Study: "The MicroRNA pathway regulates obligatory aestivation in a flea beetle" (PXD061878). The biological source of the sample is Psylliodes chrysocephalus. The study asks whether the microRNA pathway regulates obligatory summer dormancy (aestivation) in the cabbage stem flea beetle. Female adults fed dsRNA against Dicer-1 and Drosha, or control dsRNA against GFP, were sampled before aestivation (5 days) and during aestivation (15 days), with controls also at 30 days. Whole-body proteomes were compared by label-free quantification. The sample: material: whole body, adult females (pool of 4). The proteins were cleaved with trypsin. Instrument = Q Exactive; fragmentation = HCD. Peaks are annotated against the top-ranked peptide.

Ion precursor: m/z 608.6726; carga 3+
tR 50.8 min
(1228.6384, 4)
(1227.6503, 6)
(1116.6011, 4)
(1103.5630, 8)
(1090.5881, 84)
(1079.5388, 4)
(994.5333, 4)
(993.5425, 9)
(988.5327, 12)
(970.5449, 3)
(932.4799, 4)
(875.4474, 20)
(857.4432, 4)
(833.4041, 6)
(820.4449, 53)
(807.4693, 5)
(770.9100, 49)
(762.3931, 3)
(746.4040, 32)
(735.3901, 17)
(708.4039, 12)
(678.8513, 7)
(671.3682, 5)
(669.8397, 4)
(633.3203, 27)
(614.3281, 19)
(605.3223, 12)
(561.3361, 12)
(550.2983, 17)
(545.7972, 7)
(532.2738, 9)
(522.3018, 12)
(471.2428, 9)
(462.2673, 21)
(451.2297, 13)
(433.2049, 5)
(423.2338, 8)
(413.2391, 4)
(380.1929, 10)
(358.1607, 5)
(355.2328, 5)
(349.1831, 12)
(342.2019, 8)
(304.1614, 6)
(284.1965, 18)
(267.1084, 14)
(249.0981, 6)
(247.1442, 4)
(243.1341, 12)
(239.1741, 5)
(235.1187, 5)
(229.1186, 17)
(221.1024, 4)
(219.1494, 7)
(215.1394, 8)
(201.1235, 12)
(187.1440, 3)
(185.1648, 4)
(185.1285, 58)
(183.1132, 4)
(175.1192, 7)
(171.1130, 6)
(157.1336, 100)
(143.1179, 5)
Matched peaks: [(175.1192, "y1 +R"), (349.1831, "y3 +SS"), (462.2673, "y4 +I"), (561.3361, "y5 +V"), (708.4039, "y6 +F"), (807.4693, "y7 +V"), (993.5425, "y9 +GE"), (1090.5881, "y10 +P"), (545.7972, "y10^2"), (1227.6503, "y11 +H"), (614.3281, "y11^2"), (678.8513, "y12^2 +E"), (735.3901, "y13^2 +I"), (770.9100, "y14^2 +A"), (820.4449, "y15^2 +V"), (185.1285, "b2 +AI"), (284.1965, "b3 +V"), (355.2328, "b4 +A"), (1116.6011, "b11"), (605.3223, "y11-H2O^2"), (669.8397, "y12-H2O^2"), (762.3931, "y14-NH3^2"), (157.1336, "a2"), (143.1179, "int VA-CO"), (171.1130, "int VA"), (183.1132, "int IS-H2O"), (201.1235, "int IS"), (215.1394, "int IE-CO"), (219.1494, "int VF-CO"), (229.1186, "int EV"), (235.1187, "int HP"), (243.1341, "int IE"), (247.1442, "int VF"), (249.0981, "int EH-H2O"), (267.1084, "int EH"), (380.1929, "int IEH"), (413.2391, "int VAIE"), (433.2049, "int GEVF"), (451.2297, "int AIEH")]
Candidates:
1. AIVAIEHPGEVFVISSR (secure, 99%)
Modified residues: none; Precursor error: +1.0 ppm; Share of listed intensity explained: 75%; Backbone bonds with an ion: 13 of 16; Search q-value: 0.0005; From protein: Small ribosomal subunit protein uS2 (PSYICH_LOCUS10625, A0A9P0GHB9); Location: 64-80; Organism: Psylliodes chrysocephalus